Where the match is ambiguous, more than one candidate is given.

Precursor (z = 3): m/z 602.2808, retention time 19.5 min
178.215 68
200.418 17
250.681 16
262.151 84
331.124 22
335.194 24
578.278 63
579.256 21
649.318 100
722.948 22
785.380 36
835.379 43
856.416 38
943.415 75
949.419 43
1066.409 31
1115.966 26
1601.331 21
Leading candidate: KAGGTDAPSANGEAGGESTK
ID confidence: 0.90
PTMs: none | Formula: C71H117N23O32 | Mass error: -1.6 ppm | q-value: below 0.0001 | From protein: DnaJ homolog subfamily B member 12 (DNAJB12, Q9NXW2) | Species: Homo sapiens | Neutral mass: 1803.821 Da | Order not shown by the fragments: K1-S9, G12-E13, G15-E17, S18-K20
Explained peaks: 649.32 [y7+]; 578.28 [y6+]; 835.38 [y9+]; 949.42 [y10+]; 856.42 [b10+]; 785.38 [b9+]; 335.19 [y3+]; 331.12 [internal GGTD]

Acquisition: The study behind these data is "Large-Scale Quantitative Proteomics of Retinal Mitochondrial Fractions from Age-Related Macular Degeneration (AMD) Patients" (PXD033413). Sampled organism(s): Homo sapiens. Experimental condition: material: retinal pigment epithelium, organelle-enriched fraction; clinical group: no AMD (Minnesota Grading System stage 1). Digestion was done with trypsin. The peptides were measured on Orbitrap Fusion Lumos.